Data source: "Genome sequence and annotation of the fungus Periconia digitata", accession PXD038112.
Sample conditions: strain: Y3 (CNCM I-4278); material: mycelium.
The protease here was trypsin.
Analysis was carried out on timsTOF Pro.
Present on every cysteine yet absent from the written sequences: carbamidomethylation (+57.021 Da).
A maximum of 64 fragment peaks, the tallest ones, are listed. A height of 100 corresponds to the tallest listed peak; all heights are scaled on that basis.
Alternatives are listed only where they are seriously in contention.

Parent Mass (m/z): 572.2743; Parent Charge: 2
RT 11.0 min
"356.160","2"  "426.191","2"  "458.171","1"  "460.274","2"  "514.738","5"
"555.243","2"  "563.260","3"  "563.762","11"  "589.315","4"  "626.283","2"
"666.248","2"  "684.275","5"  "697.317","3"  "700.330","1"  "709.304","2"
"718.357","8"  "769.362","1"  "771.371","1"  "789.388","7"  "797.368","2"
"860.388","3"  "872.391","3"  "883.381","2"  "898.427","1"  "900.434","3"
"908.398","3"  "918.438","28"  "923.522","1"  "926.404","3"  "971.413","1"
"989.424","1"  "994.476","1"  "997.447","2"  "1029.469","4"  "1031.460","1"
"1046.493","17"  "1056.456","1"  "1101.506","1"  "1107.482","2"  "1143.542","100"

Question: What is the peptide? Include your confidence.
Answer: PQEAEELEAK, probability 0.99

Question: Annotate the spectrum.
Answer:
* 426.191 = b4+
* 460.274 = y4+
* 514.738 = y9-H2O++
* 555.243 = b5+
* 563.260 = precursor-H2O++
* 563.762 = precursor-NH3++
* 589.315 = y5+
* 684.275 = b6+
* 718.357 = y6+
* 769.362 = a7+
* 771.371 = y7-H2O+
* 789.388 = y7+
* 797.368 = b7+
* 900.434 = y8-H2O+
* 908.398 = b8-H2O+
* 918.438 = y8+
* 926.404 = b8+
* 997.447 = b9+
* 1029.469 = y9-NH3+
* 1046.493 = y9+
* 1143.542 = precursor+

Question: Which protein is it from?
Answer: Lon protease homolog, mitochondrial (PIM1, A0A9W4UK69), residues 97 to 106.